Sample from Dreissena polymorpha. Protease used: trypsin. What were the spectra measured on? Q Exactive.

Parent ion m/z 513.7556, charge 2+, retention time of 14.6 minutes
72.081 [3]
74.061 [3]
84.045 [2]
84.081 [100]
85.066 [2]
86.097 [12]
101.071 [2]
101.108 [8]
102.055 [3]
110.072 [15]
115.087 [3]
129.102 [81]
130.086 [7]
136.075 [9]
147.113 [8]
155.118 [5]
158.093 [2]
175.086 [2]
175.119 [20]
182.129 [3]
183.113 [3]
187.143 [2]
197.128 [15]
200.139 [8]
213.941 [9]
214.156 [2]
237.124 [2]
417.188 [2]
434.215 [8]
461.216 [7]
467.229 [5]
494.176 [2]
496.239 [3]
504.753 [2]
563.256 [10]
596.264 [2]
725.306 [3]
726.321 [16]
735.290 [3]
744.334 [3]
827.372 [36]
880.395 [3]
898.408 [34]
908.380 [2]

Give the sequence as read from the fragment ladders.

The uncharged mass of the precursor at m/z 513.7556 (2+) is 1025.497 Da.

Stepping through the y ions from the C-terminus, beginning from water plus a proton (19.018):
y1 175.119: +156.101 = R
y3 434.215: +259.096 = a mass that would fit C(+57.02) + V, or M + Q
y4 563.256: +129.041 = E
y5 726.321: +163.065 = Y
y6 827.372: +101.051 = T
y7 898.408: +71.036 = A
From the end of the y ladder to the whole peptide (MH+): 128.10 = K

Partial sequence: KATYE{259.096}R.

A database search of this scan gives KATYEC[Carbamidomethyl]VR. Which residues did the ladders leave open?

C[Carbamidomethyl]V accounts for the 259.096 gap (calc. 259.099).
The whole peptide comes to 1025.496 Da, against 1025.497 measured.

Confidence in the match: 0.99
Interpreted peaks:
175.119  y1 +R
434.215  y3 +C[Carbamidomethyl]V
563.256  y4 +E
726.321  y5 +Y
827.372  y6 +T
898.408  y7 +A
200.139  b2 +KA
158.093  y1-NH3
417.188  y3-NH3
880.395  y7-H2O
182.129  b2-H2O
183.113  b2-NH3
101.108  a1
504.753  precursor-H2O²⁺
72.081  imm V
74.061  imm T
84.045  imm E-H2O
84.081  imm K-NH3
102.055  imm E
136.075  imm Y